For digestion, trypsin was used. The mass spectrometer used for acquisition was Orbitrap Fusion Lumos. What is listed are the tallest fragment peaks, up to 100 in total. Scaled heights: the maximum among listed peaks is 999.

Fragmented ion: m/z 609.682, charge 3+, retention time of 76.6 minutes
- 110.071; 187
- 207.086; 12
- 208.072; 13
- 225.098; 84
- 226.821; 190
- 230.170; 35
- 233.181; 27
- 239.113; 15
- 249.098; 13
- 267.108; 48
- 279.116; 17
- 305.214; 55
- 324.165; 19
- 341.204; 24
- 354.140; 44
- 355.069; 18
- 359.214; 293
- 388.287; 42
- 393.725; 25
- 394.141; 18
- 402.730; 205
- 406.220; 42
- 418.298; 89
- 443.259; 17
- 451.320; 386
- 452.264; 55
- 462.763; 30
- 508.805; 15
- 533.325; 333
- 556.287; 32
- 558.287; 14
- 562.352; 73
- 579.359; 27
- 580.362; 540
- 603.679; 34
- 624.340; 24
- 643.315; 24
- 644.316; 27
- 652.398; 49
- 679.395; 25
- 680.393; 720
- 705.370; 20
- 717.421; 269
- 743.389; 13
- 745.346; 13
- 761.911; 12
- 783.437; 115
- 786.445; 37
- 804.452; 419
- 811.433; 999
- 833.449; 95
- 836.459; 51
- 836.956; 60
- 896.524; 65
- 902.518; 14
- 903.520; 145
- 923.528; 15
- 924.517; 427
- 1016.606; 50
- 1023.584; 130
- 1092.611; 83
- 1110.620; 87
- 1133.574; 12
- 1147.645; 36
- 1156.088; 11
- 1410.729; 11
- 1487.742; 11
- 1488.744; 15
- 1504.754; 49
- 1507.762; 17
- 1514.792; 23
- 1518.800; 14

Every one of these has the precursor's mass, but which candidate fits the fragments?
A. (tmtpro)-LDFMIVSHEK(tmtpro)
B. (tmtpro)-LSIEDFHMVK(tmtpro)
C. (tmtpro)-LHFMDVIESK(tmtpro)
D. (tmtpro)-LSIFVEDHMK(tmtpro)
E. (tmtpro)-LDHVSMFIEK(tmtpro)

A: (tmtpro)-LDFMIVSHEK(tmtpro). b and y ions matched to peaks: 20 for A, 3 for B, 3 for C, 3 for D and 6 for E.

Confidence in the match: 0.99
Ion assignments:
| m/z | ion |
|---|---|
| 110.071 | imm. H |
| 207.086 | internal SH-H2O |
| 225.098 | internal SH |
| 239.113 | internal HE-CO |
| 249.098 | internal HE-H2O |
| 267.108 | internal HE |
| 279.116 | internal FM |
| 305.214 | cleaved tag |
| 324.165 | internal VSH |
| 354.140 | internal SHE |
| 359.214 | y3 2+ |
| 393.725 | y4-H2O 2+ |
| 394.141 | internal DFM |
| 402.730 | y4 2+ |
| 418.298 | b1 |
| 443.259 | y5-H2O 2+ |
| 451.320 | y1 |
| 452.264 | y5 2+ |
| 508.805 | y6 2+ |
| 533.325 | b2 |
| 562.352 | y2-H2O |
| 580.362 | y2 |
| 603.679 | p-H2O 3+ |
| 624.340 | b8 2+ |
| 652.398 | a3 |
| 680.393 | b3 |
| 705.370 | y9 2+ |
| 717.421 | y3 |
| 783.437 | a4 |
| 786.445 | y4-H2O |
| 804.452 | y4 |
| 811.433 | b4 |
| 896.524 | a5 |
| 903.520 | y5 |
| 924.517 | b5 |
| 1016.606 | y6 |
| 1023.584 | b6 |
| 1092.611 | b7-H2O |
| 1110.620 | b7 |
| 1147.645 | y7 |